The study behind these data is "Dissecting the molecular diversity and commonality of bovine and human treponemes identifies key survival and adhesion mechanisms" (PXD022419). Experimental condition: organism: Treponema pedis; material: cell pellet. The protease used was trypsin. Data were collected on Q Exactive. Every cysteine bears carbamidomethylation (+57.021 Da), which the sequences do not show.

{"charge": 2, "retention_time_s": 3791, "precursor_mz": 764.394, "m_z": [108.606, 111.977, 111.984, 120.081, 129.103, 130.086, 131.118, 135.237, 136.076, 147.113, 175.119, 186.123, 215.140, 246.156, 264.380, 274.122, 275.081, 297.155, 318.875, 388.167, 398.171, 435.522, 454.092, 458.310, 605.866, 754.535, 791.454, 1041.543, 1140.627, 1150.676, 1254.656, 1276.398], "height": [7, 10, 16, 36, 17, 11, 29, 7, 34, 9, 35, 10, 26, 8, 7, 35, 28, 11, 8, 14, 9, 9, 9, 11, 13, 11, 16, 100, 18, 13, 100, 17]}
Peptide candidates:
#1 ICNVSYFWVIAR [0.99]
PTMs: only the fixed ones | Theoretical neutral mass: 1526.7704 Da | Backbone bonds with an ion: 7 of 11 | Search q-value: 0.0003 | Precursor neutral mass: 1526.773 Da | Order not shown by the fragments: I1-C2, S5-Y6, F7-W8, V9-I10
Interpreted peaks:
  1041.543 y8
  1254.656 y10
  120.081 imm. F
  274.122 b2
  175.119 y1
  136.076 imm. Y
  275.081 internal-CN
  1140.627 y9
  791.454 y6
  388.167 b3
  458.310 y4
  398.171 internal-SYF
  246.156 y2